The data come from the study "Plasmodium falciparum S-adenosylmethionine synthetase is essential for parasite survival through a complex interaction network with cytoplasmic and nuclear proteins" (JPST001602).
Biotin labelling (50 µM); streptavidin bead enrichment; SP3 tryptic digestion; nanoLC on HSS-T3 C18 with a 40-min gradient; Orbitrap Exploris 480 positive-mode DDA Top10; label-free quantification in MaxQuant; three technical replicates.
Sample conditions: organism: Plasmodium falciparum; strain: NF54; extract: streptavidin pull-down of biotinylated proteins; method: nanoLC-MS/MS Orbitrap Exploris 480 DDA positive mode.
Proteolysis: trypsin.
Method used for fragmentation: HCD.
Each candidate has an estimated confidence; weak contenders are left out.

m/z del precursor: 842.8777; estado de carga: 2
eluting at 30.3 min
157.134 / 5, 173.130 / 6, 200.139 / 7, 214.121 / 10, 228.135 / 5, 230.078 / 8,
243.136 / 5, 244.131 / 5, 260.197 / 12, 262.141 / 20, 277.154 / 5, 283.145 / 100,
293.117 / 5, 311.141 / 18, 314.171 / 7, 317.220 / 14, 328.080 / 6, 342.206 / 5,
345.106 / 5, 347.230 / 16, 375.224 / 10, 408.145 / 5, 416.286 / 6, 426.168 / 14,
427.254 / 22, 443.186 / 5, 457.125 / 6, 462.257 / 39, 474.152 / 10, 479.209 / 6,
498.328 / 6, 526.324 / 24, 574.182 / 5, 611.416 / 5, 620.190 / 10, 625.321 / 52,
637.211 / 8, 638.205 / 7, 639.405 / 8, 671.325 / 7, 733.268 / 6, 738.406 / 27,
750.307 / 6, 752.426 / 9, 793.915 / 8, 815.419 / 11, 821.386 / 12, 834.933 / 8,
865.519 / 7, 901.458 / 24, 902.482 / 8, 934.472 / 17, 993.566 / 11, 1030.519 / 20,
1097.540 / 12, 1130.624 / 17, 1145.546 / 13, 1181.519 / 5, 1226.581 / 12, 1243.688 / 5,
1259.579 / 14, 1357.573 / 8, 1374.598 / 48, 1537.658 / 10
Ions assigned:
m/z 262.141: y2 +DK
m/z 375.224: y3 +L
m/z 462.257: y4 +S
m/z 625.321: y5 +Y
m/z 738.406: y6 +I
m/z 901.458: y7 +Y
m/z 1030.519: y8 +E
m/z 1145.546: y9 +D
m/z 1259.579: y10 +N
m/z 1374.598: y11 +D
m/z 1537.658: y12 +Y
m/z 311.141: b2 +FY
m/z 426.168: b3 +D
m/z 244.131: y2-H2O
m/z 1357.573: y11-NH3
m/z 638.205: b5-NH3
m/z 283.145: a2
m/z 230.078: internal DN
m/z 277.154: internal YI
m/z 345.106: internal DND
Best match: FYDNDEYIYSLDK
Probability: 99%
PTMs: none
Theoretical neutral mass: 1683.7304 Da
Explained intensity: 53%
Bond coverage: 11 of 12
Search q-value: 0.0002
Observed mass: 1683.741 Da
Order not shown by the fragments: D12-K13